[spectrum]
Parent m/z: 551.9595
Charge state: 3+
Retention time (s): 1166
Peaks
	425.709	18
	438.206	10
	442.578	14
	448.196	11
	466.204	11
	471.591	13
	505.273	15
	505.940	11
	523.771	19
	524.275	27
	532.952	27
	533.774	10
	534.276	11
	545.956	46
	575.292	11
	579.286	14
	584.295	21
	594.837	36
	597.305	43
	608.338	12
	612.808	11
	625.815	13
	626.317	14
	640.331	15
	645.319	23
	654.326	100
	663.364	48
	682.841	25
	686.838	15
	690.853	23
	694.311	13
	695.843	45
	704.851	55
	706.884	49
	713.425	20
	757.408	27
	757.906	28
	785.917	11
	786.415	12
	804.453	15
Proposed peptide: AKFNQVKDDFNTVK, 0.60; else anything else, 0.40
Fragment ions: 523.771 -> b(9)++ | 524.275 -> y(9)-H2O++ | 545.956 -> parent-H2O+++ | 597.305 -> b(10)++ | 608.338 -> y(5) | 645.319 -> b(11)-H2O++ | 654.326 -> b(11)++ | 695.843 -> b(12)-H2O++ | 704.851 -> b(12)++

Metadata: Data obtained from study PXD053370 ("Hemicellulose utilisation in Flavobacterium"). Derived from Flavobacterium sp. F52. Whole-cell proteomics of Flavobacterium strains grown on xyloglucan versus glucose as sole carbon source to identify the machinery for xyloglucan utilisation. Triplicate cultures were compared by label-free quantification, revealing an induced polysaccharide utilisation locus (XyGUL). The sample: strain: DSM2064 (UW101); material: whole cells; medium: minimal A medium with glucose. enzyme=trypsin. Mass spectrometer: Orbitrap Fusion.